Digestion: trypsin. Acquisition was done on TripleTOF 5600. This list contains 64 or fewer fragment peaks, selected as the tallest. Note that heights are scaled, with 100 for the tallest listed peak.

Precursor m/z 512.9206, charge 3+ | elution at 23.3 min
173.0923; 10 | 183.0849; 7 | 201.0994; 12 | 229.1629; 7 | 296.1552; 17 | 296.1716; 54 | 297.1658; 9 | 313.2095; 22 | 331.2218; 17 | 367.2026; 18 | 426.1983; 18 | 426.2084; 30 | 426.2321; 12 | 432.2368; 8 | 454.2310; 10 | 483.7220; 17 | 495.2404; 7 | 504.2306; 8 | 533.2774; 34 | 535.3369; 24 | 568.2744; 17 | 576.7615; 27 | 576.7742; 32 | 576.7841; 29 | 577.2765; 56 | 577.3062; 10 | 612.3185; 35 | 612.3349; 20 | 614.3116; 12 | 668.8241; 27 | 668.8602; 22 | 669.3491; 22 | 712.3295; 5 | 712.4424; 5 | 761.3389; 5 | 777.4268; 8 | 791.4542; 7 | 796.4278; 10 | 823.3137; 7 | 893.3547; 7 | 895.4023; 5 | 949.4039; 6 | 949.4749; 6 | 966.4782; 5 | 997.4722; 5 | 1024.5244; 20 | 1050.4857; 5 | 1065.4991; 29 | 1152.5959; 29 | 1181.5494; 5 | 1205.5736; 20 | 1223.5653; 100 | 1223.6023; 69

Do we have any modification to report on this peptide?
No.

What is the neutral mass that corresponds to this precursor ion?
It comes to 1535.740 Da, via (m/z − 1.00728) × 3.

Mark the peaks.
331.2218	y2 +RR
426.2084	y7++
483.7220	y8++ +D
1065.4991	y9 +V
576.7742	y10++ +S
1223.5653	y11 +A
668.8241	y12++ +I
313.2095	y2-H2O
614.3116	y5-NH3
949.4039	y8-NH3
568.2744	y10-NH3++
1205.5736	y11-H2O
296.1552	b3-H2O
367.2026	b4-H2O
454.2310	b5-H2O
173.0923	a2

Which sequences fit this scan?
EAIASVDGYNADRR (near certain)